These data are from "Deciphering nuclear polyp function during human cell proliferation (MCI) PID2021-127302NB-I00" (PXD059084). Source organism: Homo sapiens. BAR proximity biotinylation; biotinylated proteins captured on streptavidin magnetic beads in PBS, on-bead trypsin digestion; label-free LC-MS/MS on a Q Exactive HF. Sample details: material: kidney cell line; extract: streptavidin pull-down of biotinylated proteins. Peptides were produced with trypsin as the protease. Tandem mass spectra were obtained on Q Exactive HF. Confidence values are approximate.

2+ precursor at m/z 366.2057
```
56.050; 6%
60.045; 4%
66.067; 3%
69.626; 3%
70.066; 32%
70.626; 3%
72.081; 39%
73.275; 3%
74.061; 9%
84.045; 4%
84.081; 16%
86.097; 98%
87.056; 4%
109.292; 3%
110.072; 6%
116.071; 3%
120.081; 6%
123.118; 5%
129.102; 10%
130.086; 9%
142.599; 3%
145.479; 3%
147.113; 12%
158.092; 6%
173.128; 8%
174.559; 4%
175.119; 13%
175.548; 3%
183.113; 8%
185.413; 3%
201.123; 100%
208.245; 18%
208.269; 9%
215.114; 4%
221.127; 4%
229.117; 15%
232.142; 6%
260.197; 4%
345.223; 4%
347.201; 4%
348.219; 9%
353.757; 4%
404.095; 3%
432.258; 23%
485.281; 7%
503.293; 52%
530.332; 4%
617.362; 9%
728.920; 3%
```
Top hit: DLASLGR
Reliability: firm, 98%
Mods: none
Molecular formula: C30H54N10O11
Share of listed intensity explained: 54%
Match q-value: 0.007
Protein match: Vitamin D-binding protein (GC, Q3MHN5)
Position in protein: 31-37
Organism: Bos taurus
Neutral mass: 730.397 Da
Stretches of unproven order: D1-L2
Ions assigned: 175.12 [y1], 232.14 [y2], 345.22 [y3], 432.26 [y4], 503.29 [y5], 229.12 [b2], 158.09 [y1-NH3], 215.11 [y2-NH3], 485.28 [y5-H2O], 201.12 [a2], 60.05 [imm(S)], 86.10 [imm(L/I)]